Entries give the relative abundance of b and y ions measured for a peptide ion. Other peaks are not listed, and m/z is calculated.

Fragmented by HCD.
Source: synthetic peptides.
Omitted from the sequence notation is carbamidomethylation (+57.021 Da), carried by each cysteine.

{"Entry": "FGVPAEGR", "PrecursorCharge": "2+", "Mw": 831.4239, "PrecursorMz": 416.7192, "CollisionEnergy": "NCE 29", "peakList": {"175.119": [4, "y1+"],"205.097": [26, "b2+"],"232.140": [8, "y2+"],"265.140": [39, "y5++"],"304.166": [3, "b3+"],"314.674": [1, "y6++"],"361.183": [5, "y3+"],"432.220": [14, "y4+"],"529.273": [100, "y5+"],"628.341": [3, "y6+"],"685.363": [11, "y7+"]}}

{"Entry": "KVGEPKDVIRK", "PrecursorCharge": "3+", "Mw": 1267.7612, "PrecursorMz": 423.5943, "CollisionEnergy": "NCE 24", "peakList": {"147.113": [2, "y1+"],"228.171": [3, "b2+"],"258.187": [3, "y4++"],"303.214": [2, "y2+"],"315.700": [8, "y5++"],"320.195": [4, "b6++"],"377.708": [6, "b7++"],"379.748": [1, "y6++"],"414.235": [28, "b4+"],"416.298": [8, "y3+"],"427.243": [3, "b8++"],"428.274": [100, "y7++"],"483.785": [2, "b9++"],"511.287": [4, "b5+"],"515.366": [11, "y4+"],"521.306": [51, "y9++"],"561.835": [4, "b10++"],"570.840": [99, "y10++"],"630.393": [30, "y5+"],"639.382": [4, "b6+"],"754.409": [1, "b7+"],"758.488": [2, "y6+"],"855.541": [3, "y7+"]}}

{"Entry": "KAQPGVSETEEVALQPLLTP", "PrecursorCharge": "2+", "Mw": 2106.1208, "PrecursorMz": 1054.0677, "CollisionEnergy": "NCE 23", "peakList": {"116.071": [4, "y1+"],"217.118": [12, "y2+"],"328.198": [12, "b3+"],"330.202": [2, "y3+"],"540.339": [56, "y5+"],"578.778": [2, "b11++"],"581.341": [7, "b6+"],"628.312": [6, "b12++"],"663.830": [27, "b13++"],"668.398": [11, "y6+"],"720.372": [26, "b14++"],"784.402": [49, "b15++"],"797.415": [2, "b8+"],"832.928": [20, "b16++"],"852.519": [2, "y8+"],"889.470": [36, "b17++"],"898.463": [3, "b9+"],"946.012": [51, "b18++"],"996.536": [100, "b19++"],"1027.505": [2, "b10+"],"1156.548": [3, "b11+"],"1255.616": [9, "b12+"],"1326.654": [7, "b13+"],"1439.738": [11, "b14+"],"1567.796": [11, "b15+"]}}

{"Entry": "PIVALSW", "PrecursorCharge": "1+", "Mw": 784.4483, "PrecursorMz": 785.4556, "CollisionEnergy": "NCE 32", "peakList": {"205.097": [9, "y1+"],"211.144": [56, "b2+"],"292.129": [16, "y2+"],"310.213": [55, "b3+"],"381.250": [100, "b4+"],"494.334": [21, "b5+"],"581.366": [10, "b6+"]}}

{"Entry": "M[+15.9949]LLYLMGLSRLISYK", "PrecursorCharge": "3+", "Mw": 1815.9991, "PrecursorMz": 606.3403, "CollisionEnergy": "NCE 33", "peakList": {"147.113": [26, "y1+"],"261.127": [44, "b2+"],"310.176": [15, "y2+"],"374.211": [43, "b3+"],"390.242": [13, "y6++"],"397.208": [25, "y3+"],"490.300": [2, "y8++"],"510.292": [5, "y4+"],"518.811": [15, "y9++"],"537.274": [3, "b4+"],"584.331": [48, "y10++"],"597.822": [1, "b10++"],"623.376": [3, "y5+"],"640.873": [49, "y11++"],"722.405": [100, "y12++"],"778.947": [84, "y13++"],"835.489": [14, "y14++"],"866.509": [12, "y7+"],"979.594": [5, "y8+"],"1036.615": [29, "y9+"],"1167.655": [28, "y10+"],"1280.740": [10, "y11+"]}}

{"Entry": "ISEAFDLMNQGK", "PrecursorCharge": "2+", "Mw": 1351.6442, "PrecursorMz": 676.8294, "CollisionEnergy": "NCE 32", "peakList": {"147.113": [18, "y1+"],"201.123": [59, "b2+"],"204.134": [20, "y2+"],"330.166": [24, "b3+"],"332.193": [30, "y3+"],"401.203": [17, "b4+"],"446.236": [71, "y4+"],"548.271": [6, "b5+"],"577.276": [72, "y5+"],"663.298": [7, "b6+"],"690.360": [73, "y6+"],"805.387": [94, "y7+"],"952.456": [100, "y8+"],"1023.493": [71, "y9+"],"1152.535": [40, "y10+"],"1239.567": [54, "y11+"]}}

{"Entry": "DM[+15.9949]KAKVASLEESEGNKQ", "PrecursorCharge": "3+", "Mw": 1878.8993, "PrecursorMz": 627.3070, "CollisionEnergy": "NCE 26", "peakList": {"147.076": [75, "y1+"],"195.111": [5, "y3++"],"263.070": [36, "b2+"],"275.171": [25, "y2+"],"288.143": [1, "y5++"],"331.659": [8, "y6++"],"345.186": [5, "b6++"],"380.705": [19, "b7++"],"389.214": [9, "y3+"],"391.165": [7, "b3+"],"396.180": [7, "y7++"],"424.221": [14, "b8++"],"446.236": [72, "y4+"],"460.701": [8, "y8++"],"462.202": [15, "b4+"],"480.763": [43, "b9++"],"517.243": [8, "y9++"],"545.284": [71, "b10++"],"560.759": [4, "y10++"],"575.278": [40, "y5+"],"590.297": [11, "b5+"],"609.805": [76, "b11++"],"645.812": [2, "y12++"],"653.321": [29, "b12++"],"662.310": [100, "y6+"],"689.365": [12, "b6+"],"709.860": [8, "y13++"],"717.843": [23, "b13++"],"745.378": [21, "y14++"],"746.353": [14, "b14++"],"760.402": [17, "b7+"],"791.353": [69, "y7+"],"803.375": [26, "b15++"],"809.426": [38, "y15++"],"847.434": [13, "b8+"],"867.422": [46, "b16++"],"920.396": [55, "y8+"],"960.518": [13, "b9+"],"1033.480": [8, "y9+"],"1089.561": [11, "b10+"],"1120.512": [9, "y10+"],"1191.549": [2, "y11+"],"1218.604": [3, "b11+"]}}

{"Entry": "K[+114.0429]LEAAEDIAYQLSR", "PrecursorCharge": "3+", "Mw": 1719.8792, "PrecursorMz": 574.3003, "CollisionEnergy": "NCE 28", "peakList": {"175.119": [5, "y1+"],"252.150": [2, "y4++"],"262.151": [14, "y2+"],"314.177": [2, "b5++"],"333.682": [14, "y5++"],"356.229": [4, "b2+"],"369.201": [4, "y6++"],"375.235": [23, "y3+"],"378.698": [5, "b6++"],"425.743": [2, "y7++"],"436.211": [16, "b7++"],"485.272": [8, "b3+"],"492.753": [7, "b8++"],"503.294": [41, "y4+"],"528.272": [4, "b9++"],"556.309": [9, "b4+"],"609.804": [1, "b10++"],"627.346": [17, "b5+"],"666.357": [95, "y5+"],"737.394": [88, "y6+"],"756.389": [12, "b6+"],"850.478": [6, "y7+"],"871.416": [100, "b7+"],"965.505": [7, "y8+"],"984.500": [15, "b8+"],"1055.537": [18, "b9+"],"1218.600": [1, "b10+"]}}

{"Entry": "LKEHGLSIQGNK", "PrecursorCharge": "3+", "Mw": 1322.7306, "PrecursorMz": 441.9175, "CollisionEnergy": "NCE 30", "peakList": {"147.113": [24, "y1+"],"223.622": [4, "y4++"],"242.186": [5, "b2+"],"254.648": [5, "b4++"],"261.156": [15, "y2+"],"280.164": [5, "y5++"],"283.158": [7, "b5++"],"318.177": [53, "y3+"],"323.680": [1, "y6++"],"339.700": [21, "b6++"],"371.229": [4, "b3+"],"383.216": [23, "b7++"],"439.758": [15, "b8++"],"446.236": [65, "y4+"],"477.262": [39, "y9++"],"503.788": [5, "b9++"],"508.288": [9, "b4+"],"532.298": [5, "b10++"],"541.783": [27, "y10++"],"559.320": [29, "y5+"],"565.309": [35, "b5+"],"589.320": [5, "b11++"],"605.831": [100, "y11++"],"646.352": [81, "y6+"],"678.393": [11, "b6+"],"759.436": [10, "y7+"],"765.425": [30, "b7+"],"816.457": [34, "y8+"],"878.509": [9, "b8+"],"953.516": [8, "y9+"],"1082.559": [3, "y10+"]}}